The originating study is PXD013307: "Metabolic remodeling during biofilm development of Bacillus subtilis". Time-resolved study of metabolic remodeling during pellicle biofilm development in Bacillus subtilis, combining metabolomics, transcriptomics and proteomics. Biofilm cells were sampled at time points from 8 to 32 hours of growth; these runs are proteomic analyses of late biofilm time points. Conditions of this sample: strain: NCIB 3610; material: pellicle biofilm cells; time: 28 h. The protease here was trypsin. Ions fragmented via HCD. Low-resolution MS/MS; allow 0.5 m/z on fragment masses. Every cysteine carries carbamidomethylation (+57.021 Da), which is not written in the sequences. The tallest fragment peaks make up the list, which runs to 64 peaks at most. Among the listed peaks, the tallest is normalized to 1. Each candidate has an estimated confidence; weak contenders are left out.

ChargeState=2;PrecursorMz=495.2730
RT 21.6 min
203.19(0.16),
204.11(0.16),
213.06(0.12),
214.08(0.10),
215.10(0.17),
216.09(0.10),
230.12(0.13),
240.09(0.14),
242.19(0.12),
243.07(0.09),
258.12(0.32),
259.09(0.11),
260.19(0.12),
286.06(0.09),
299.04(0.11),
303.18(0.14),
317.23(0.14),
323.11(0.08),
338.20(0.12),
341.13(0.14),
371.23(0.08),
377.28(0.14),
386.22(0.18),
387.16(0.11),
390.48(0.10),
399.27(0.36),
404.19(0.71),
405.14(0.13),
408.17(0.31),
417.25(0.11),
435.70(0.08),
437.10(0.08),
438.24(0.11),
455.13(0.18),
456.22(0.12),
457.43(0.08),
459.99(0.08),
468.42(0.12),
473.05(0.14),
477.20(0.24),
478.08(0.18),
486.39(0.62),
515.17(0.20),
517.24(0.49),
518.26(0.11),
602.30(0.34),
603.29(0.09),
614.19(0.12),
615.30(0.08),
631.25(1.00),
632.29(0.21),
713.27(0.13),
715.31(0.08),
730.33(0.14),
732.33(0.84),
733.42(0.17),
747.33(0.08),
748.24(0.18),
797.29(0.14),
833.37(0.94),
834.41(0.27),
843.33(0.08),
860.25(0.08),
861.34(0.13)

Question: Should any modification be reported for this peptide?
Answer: No modifications to list.

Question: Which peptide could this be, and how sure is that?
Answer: GVTTNITQR [99%]

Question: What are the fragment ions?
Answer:
- 631.25: y5
- 833.37: y7
- 732.33: y6
- 404.19: y3
- 486.39: p-18^2+
- 517.24: y4
- 258.12: b3
- 834.41: y7 iso1
- 632.29: y5 iso1
- 455.13: b5-18
- 733.42: y6 iso1
- 341.13: b4-18
- 240.09: b3-18
- 303.18: y2
- 405.14: y3 iso1
- 230.12: a3
- 518.26: y4 iso1
- 417.25: y7^2+
- 286.06: y2-17
- 715.31: y6-17

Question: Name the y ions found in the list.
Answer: y2, y3, y4, y5, y6 and y7.

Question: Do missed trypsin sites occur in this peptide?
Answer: It has none.

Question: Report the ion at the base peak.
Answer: m/z 631.25 is labelled y5, which refers to the last 5 residues (NITQR), charge 1+.

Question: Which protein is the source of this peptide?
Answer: Putative uncharacterized protein YvcB (yvcB, O06966), residues 236 to 244.